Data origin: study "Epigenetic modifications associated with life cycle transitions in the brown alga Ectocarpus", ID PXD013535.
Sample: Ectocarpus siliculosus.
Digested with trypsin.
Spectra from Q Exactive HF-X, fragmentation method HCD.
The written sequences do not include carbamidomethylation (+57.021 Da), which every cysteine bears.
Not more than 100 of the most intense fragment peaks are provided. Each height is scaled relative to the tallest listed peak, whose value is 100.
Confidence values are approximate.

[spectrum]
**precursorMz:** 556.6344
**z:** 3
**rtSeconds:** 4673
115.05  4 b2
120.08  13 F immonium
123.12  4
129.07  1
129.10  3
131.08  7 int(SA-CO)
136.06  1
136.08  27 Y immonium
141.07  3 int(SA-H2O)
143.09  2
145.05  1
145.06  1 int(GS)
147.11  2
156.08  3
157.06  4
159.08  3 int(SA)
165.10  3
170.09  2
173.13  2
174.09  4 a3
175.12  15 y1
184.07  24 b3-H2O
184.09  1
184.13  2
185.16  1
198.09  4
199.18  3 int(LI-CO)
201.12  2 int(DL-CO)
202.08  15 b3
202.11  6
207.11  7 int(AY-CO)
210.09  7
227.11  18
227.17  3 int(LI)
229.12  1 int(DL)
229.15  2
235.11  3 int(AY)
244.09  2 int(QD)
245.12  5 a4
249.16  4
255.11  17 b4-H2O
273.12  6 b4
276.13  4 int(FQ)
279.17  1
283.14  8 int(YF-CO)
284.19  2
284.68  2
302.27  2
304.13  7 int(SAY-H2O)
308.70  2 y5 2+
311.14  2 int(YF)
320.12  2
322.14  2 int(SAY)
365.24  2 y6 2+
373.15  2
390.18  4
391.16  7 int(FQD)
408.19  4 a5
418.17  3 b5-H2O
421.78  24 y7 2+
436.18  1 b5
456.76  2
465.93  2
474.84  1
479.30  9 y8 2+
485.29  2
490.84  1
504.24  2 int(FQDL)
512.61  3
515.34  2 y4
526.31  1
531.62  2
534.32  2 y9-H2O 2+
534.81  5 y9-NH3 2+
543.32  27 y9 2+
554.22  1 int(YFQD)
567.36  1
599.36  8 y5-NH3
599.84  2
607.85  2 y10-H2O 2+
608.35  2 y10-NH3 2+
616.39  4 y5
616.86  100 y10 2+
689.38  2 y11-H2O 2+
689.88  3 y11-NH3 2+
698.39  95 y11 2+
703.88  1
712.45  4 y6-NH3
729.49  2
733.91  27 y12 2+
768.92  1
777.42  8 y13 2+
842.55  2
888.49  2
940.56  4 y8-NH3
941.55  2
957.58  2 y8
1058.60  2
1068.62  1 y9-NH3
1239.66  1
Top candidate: GGSAYFQDLITALRR, 0.99
Mods: none
Formula: C74H118N22O22
Calculated mass: 1666.8791 Da
Intensity explained: 82%
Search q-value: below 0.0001
Protein: Hypoxanthine phosphoribosyltransferase (Esi_0002_0301, D7FQD8)
Protein positions: 88-102
Species: Ectocarpus siliculosus
Precursor neutral mass: 1666.881 Da